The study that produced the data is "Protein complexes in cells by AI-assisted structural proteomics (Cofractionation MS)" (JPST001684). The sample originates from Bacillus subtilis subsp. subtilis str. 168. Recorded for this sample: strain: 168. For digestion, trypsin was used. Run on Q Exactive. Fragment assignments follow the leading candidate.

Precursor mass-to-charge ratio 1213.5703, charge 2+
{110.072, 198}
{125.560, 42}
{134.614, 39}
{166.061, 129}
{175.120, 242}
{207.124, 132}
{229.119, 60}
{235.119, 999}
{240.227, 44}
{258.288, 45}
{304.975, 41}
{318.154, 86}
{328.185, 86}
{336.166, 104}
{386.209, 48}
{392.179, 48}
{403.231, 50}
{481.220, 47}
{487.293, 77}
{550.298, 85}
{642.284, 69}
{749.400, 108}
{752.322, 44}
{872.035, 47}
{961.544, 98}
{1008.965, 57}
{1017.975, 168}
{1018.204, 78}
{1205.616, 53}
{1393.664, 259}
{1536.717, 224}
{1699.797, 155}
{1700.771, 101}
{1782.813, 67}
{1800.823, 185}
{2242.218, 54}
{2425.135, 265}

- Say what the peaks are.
  - 175.120: y1 +R
- 403.231: y3 +VE
- 550.298: y4 +F
- 749.400: y6 +QA
- 961.544: y8 +LV
- 1205.616: y10 +ED
- 1393.664: y12 +GM
- 1536.717: y13 +E[+14.0157]
- 1699.797: y14 +Y
- 1800.823: y15 +T
- 1017.975: y17^2 +PH
- 392.179: b3 +IYD
- 386.209: y3-NH3
- 1782.813: y15-H2O
- 1008.965: y17-H2O^2
- 207.124: PH-CO internal
- 229.119: DL internal
- 235.119: PH internal
- 318.154: PHT-H2O internal
- 328.185: DLV internal
- 336.166: PHT internal
- 642.284: PHTYE[+14.0157] internal
- 110.072: immonium H

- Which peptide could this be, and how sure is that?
  IYDPHTYE[+14.0157]GMEDLVQAFVER (90%)

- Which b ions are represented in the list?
  b3.

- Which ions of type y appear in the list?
  y1, y3, y4, y6, y8, y10, y12, y13, y14, y15 and y17.

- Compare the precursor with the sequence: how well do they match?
  From the calculated m/z, 1213.5703, an error of 0.0 ppm follows.

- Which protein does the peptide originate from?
  Phosphate acetyltransferase (pta, P39646), residues 69 to 88.